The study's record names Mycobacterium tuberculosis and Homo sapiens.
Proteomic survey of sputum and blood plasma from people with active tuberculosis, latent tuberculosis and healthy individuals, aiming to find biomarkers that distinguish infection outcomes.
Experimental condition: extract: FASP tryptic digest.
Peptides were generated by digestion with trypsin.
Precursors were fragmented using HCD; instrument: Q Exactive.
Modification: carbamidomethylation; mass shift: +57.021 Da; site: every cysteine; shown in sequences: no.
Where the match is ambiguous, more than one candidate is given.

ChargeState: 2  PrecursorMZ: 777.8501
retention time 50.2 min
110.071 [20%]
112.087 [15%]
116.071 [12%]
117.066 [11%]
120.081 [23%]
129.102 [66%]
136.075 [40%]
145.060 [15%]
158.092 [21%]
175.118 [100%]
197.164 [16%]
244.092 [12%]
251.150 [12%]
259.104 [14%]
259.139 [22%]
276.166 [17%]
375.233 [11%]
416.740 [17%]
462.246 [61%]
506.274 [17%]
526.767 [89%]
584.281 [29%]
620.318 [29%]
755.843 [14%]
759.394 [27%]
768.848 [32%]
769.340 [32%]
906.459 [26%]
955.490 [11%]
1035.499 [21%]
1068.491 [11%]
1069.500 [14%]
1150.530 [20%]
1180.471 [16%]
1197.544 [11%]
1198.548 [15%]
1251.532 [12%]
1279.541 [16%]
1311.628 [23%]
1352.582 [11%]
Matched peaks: 175.12 = y1; 276.17 = y2; 375.23 = y3; 506.27 = y4; 620.32 = y5; 462.25 = y7^2+; 526.77 = y8^2+; 584.28 = y9^2+; 145.06 = b2; 259.10 = b3; 1180.47 = b10; 1279.54 = b11; 158.09 = y1-NH3; 259.14 = y2-NH3; 759.39 = y6-NH3; 906.46 = y7-NH3; 1035.50 = y8-NH3; 1150.53 = y9-NH3; 117.07 = a2; 1251.53 = a11; 768.85 = p-H2O^2+; 769.34 = p-NH3^2+; 244.09 = int. NE; 112.09 = Imm-R-NH3; 120.08 = Imm-F
Proposed sequence: SGNEDEFRNMVTR, 0.99
Calculated mass: 1553.6893 Da; Mass error: -2.3 ppm; Share of listed intensity explained: 70%; Bonds covered: 10 of 12